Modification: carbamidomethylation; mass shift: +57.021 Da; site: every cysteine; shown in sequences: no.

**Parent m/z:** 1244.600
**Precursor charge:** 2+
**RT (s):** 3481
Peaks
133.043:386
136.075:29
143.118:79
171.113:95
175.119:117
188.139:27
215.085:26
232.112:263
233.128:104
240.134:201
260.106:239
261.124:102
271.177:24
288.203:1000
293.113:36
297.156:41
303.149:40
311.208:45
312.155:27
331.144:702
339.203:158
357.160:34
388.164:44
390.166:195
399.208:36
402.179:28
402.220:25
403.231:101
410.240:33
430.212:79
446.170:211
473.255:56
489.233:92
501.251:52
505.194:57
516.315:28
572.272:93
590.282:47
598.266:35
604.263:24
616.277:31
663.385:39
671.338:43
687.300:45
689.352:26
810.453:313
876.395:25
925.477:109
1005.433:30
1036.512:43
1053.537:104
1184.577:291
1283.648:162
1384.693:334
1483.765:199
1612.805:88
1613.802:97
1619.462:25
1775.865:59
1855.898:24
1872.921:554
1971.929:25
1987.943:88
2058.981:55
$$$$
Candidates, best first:
  GICVADPYEVTVMQDFFIDLR | 0.99
Modifications: only the fixed ones
Chemical formula: C112H170N26O34S2
Bonds covered: 19 of 20
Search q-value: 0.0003
Observed mass: 2487.185 Da
Interpreted peaks:
  133.043 imm(C(cam))
  136.075 imm(Y)
  143.118 a2
  171.113 b2
  175.119 y1
  232.112 internal CV-CO
  233.128 internal PY-CO
  260.106 internal CV
  261.124 internal PY
  271.177 y2-NH3
  288.203 y2
  293.113 internal YE
  303.149 a3
  331.144 b3
  390.166 internal PYE
  402.220 a4
  403.231 y3
  430.212 b4
  446.170 internal CVAD
  473.255 a5
  489.233 internal PYEV
  501.251 b5
  505.194 internal DPYE
  516.315 y4
  590.282 internal PYEVT
  598.266 b6-H2O
  616.277 b6
  663.385 y5
  689.352 internal PYEVTV
  810.453 y6
  876.395 b8
  925.477 y7
  1005.433 b9
  1036.512 y8-NH3
  1053.537 y8
  1184.577 y9
  1283.648 y10
  1384.693 y11
  1483.765 y12
  1612.805 y13
  1613.802 y13 13C
  1775.865 y14
  1855.898 y15-NH3
  1872.921 y15
  1987.943 y16
  2058.981 y17

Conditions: The sample was digested using trypsin. Acquisition instrument: Q Exactive.